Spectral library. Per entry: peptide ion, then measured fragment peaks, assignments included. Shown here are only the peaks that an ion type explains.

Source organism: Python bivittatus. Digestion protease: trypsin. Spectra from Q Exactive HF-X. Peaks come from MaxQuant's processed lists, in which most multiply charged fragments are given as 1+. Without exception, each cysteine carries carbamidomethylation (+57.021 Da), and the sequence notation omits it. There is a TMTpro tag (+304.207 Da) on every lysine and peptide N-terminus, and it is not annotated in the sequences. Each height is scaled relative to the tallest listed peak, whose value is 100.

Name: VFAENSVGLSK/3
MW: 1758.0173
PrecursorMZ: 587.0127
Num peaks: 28
120.08 5 imm. F
159.11 6 internal SV-CO
184.07 17 internal NS-H2O
187.11 3 internal SV
201.09 7 internal AE
202.08 7 internal NS
226.08 8 internal EN-H2O
244.09 6 internal EN
305.21 10 whole tag
315.13 3 internal AEN
404.28 42 b1
451.32 47 y1
538.35 100 y2
551.35 53 b2
594.39 4 a3
622.39 78 b3
651.44 17 y3
690.45 8 y4-H2O
708.46 88 y4
723.44 6 a4
751.43 86 b4
807.53 5 y5
865.47 27 b5
924.51 7 a6
934.49 82 b6-H2O
952.51 52 b6
1033.56 4 b7-H2O
1108.60 12 b8
Assignment confidence: confident, 99%

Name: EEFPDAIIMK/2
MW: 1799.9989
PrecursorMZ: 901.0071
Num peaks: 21
120.08 22 imm. F
284.13 11 internal PDA
305.21 51 whole tag
397.21 13 internal PDAI
434.26 51 b1
451.32 100 y1
535.31 14 a2
563.30 76 b2
582.36 72 y2
682.37 34 a3
695.45 58 y3
710.37 88 b3
808.53 16 y4
879.57 42 y5
922.45 29 b5
993.49 22 b6
1078.58 10 a7
1091.65 60 y7
1106.57 61 b7
1219.66 37 b8
1238.72 10 y8
Assignment confidence: confident, 99%